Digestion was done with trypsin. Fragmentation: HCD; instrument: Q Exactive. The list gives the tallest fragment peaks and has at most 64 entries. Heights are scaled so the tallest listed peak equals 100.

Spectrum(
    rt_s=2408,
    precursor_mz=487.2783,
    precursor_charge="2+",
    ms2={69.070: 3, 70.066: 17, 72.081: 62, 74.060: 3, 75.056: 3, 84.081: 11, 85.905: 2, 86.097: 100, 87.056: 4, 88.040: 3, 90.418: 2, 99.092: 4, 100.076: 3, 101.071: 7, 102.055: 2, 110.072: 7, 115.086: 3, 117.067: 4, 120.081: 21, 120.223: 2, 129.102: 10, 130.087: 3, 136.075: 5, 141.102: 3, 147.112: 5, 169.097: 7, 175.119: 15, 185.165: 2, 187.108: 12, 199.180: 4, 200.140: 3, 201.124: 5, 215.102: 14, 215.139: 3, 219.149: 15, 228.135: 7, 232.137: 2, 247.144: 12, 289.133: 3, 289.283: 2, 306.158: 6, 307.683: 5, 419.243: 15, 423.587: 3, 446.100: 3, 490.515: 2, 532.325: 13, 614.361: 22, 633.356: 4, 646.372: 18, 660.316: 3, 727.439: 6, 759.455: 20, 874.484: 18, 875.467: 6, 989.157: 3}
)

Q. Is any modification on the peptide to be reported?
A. No, none.

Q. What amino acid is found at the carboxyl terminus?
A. It is arginine (R).

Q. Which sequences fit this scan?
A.
1. VDLNILMR | 0.99

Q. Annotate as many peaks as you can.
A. imm V (72.08), imm L/I (86.10), imm N (87.06), imm D (88.04), y1 (175.12), a2 (187.11), LN-CO internal (200.14), b2 (215.10), LN internal (228.14), y2-NH3 (289.13), y2 (306.16), y3 (419.24), y4 (532.33), y5 (646.37), y6 (759.46), y7 (874.48)